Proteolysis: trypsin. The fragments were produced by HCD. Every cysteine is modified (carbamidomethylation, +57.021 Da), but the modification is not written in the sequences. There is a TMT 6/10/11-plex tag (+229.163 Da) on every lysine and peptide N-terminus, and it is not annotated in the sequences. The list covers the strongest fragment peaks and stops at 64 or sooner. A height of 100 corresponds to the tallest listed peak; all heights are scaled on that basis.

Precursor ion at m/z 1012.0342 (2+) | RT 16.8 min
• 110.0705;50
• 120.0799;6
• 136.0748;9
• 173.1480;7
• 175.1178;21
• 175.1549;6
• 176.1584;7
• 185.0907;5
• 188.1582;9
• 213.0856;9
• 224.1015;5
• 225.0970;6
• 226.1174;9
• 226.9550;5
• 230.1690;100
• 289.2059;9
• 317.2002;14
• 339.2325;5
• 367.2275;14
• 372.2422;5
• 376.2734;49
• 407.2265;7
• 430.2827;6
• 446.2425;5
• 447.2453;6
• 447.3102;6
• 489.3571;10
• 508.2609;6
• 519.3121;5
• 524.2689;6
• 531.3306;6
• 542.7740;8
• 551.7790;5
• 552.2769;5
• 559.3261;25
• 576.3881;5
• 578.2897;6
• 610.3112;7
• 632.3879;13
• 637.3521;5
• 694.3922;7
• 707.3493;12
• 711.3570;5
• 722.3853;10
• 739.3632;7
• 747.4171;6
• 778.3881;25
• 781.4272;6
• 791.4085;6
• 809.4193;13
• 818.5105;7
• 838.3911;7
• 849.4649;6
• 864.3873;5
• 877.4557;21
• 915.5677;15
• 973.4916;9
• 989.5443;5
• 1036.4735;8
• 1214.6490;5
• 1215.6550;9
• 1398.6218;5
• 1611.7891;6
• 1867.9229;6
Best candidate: SIEYSPQLEDANAK
Reliability: 99%
Mods: only the fixed ones | Molecular formula: C83[13C]8H145N19[15N]2O30 | Calculated mass: 2022.0675 Da | Bonds covered: 10 of 13 | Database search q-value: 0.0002 | Neutral mass: 2022.054 Da
Fragment annotation: 136.07: immonium Y; 230.17: intact tag; 289.21: a1; 317.20: b1; 376.27: y1; 430.28: b2; 447.31: y2; 531.33: a3; 559.33: b3; 632.39: y4; 694.39: a4; 722.39: b4; 747.42: y5; 781.43: a5; 791.41: b5-H2O; 809.42: b5; 989.54: y7; 1214.65: y9